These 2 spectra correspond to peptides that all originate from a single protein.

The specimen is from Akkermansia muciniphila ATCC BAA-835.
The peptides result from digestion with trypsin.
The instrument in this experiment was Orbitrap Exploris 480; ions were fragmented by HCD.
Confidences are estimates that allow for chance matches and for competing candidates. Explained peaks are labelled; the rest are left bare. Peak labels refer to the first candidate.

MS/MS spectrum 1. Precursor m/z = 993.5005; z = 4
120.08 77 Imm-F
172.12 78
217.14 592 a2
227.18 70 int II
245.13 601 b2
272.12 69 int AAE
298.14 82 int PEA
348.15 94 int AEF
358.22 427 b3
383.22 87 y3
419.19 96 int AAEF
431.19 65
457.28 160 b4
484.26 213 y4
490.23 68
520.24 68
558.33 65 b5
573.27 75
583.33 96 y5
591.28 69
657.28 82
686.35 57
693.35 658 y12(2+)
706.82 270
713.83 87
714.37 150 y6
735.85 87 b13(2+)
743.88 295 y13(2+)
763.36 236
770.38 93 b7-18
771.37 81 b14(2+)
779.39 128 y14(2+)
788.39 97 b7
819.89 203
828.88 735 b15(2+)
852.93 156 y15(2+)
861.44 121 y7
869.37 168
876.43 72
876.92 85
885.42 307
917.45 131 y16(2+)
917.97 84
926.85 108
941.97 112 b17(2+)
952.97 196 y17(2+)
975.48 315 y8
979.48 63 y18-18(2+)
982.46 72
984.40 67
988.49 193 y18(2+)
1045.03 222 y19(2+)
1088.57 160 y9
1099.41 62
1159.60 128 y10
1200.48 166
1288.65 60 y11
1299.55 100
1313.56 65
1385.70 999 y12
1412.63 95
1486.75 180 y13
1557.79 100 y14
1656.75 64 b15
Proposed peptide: MIIVTDDPGRENEADLIIAAEFATPEAINFMVTHAR, 99%

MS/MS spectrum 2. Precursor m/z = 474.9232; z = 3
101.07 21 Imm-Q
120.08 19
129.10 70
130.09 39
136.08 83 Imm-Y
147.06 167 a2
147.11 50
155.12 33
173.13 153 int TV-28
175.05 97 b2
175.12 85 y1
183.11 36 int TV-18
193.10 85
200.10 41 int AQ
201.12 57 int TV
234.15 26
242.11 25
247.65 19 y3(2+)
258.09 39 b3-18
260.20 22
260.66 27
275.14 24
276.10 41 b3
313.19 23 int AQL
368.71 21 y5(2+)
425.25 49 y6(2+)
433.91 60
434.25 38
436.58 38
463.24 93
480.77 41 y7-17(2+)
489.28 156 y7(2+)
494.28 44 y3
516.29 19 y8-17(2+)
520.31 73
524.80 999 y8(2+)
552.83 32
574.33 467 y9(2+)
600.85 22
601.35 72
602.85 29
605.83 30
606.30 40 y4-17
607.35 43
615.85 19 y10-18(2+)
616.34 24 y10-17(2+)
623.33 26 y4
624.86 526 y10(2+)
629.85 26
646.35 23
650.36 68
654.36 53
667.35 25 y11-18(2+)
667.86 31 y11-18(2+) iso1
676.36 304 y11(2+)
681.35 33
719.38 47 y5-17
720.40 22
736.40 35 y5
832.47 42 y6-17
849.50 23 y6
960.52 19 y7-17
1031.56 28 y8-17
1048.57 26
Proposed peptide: ACTVAQLIEYRR, 99%

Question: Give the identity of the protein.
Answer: Riboflavin biosynthesis protein RibBA (ribBA, B2UNE8).

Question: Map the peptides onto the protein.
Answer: MIIVTDDPGRENEADLIIAAEFATPEAINFMVTHAR (22-57), ACTVAQLIEYRR (193-204).

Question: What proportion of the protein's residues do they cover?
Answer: covered=48; length=400 residues; coverage=12%